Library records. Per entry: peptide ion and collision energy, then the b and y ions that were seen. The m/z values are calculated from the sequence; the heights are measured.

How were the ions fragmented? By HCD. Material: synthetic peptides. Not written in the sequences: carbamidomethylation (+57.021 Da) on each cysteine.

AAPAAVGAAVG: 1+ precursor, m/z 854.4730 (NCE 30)
240.134 90 b3
311.171 41 b4
382.208 100 b5
473.272 10 y6
481.277 73 b6
538.298 95 b7
609.336 100 b8
680.373 90 b9
712.399 18 y9
779.441 18 b10

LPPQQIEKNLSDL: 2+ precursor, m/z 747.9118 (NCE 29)
132.102 2 y1
211.144 23 b2
247.129 5 y2
308.197 2 b3
334.161 3 y3
436.255 3 b4
447.245 1 y4
524.793 5 b9²⁺
564.314 7 b5
581.335 2 b10²⁺
624.851 2 b11²⁺
642.843 15 y11²⁺
677.398 4 b6
682.364 12 b12²⁺
689.383 5 y6
691.370 100 y12²⁺
806.441 3 b7
818.425 4 y7
931.509 3 y8
934.536 2 b8
1048.579 2 b9
1059.568 3 y9
1161.663 2 b10
1187.627 1 y10
1284.679 27 y11

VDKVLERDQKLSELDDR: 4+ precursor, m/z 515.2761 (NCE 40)
175.119 63 y1
215.103 6 b2
290.146 100 y2
343.198 12 b3
405.173 21 y3
442.266 7 b4
518.257 27 y4
606.341 2 b10²⁺
615.334 2 y15³⁺
647.299 14 y5
687.852 8 y11²⁺
734.332 58 y6
752.374 10 y12²⁺
808.916 35 y13²⁺
847.416 23 y7
858.450 32 y14²⁺
955.521 1 b8
975.511 3 y8
1103.569 3 y9
1218.596 2 y10

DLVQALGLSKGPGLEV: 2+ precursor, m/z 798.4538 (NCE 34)
118.086 3 y1
229.118 100 b2
247.129 5 y2
328.187 35 b3
360.213 1 y3
456.245 20 b4
513.303 2 b10²⁺
514.287 27 y5
527.282 49 b5
571.309 37 y6
634.864 2 y13²⁺
640.366 10 b6
684.398 1 y14²⁺
697.388 10 b7
699.404 27 y7
786.436 45 y8
810.472 4 b8
897.504 1 b9
899.520 15 y9
956.541 74 y10
1069.625 30 y11
1082.620 2 b11
1140.662 23 y12
1236.695 1 b13
1268.721 7 y13
1367.789 1 y14

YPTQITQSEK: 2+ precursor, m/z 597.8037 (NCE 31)
147.113 36 y1
261.123 15 b2
276.155 3 y2
362.171 8 b3
363.187 13 y3
467.746 6 y8²⁺
490.230 10 b4
491.246 6 y4
516.272 100 y9²⁺
592.294 32 y5
603.314 6 b5
704.361 3 b6
705.378 30 y6
832.420 4 b7
833.436 30 y7
919.452 4 b8
934.484 49 y8
1031.537 14 y9
1048.495 5 b9

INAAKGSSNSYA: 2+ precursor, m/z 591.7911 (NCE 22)
228.134 44 b2
253.118 60 y2
299.171 21 b3
340.150 11 y3
370.208 12 b4
422.220 7 b9²⁺
465.736 55 b10²⁺
498.303 4 b5
535.249 7 y11²⁺
541.225 4 y5
547.267 89 b11²⁺
642.357 11 b7
685.279 4 y7
729.389 5 b8
813.374 11 y8
843.432 18 b9
884.411 21 y9
930.464 100 b10
955.448 46 y10
1069.491 9 y11
1093.527 3 b11

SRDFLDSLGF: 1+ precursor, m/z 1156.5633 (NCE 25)
244.140 4 b2
359.167 9 b3
506.236 2 b4
619.320 4 b5
734.347 100 b6
821.379 3 b7
934.463 5 b8
991.484 5 b9

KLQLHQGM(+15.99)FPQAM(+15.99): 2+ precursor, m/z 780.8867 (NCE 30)
166.053 66 y1
237.090 56 y2
242.186 8 b2
370.245 9 b3
462.202 100 y4
476.755 14 b8²⁺
483.329 9 b4
550.289 33 b9²⁺
598.816 9 b10²⁺
609.270 17 y5
620.388 27 b5
662.845 48 b11²⁺
698.364 38 b12²⁺
748.446 17 b6
952.503 16 b8
1078.444 6 y9
1099.572 44 b9
1324.683 8 b11

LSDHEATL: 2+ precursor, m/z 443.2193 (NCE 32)
132.102 100 y1
201.123 11 b2
233.150 40 y2
291.630 8 b5²⁺
377.672 3 b7²⁺
570.288 7 y5
582.252 80 b5
653.289 86 b6
685.315 5 y6
754.337 63 b7
772.347 27 y7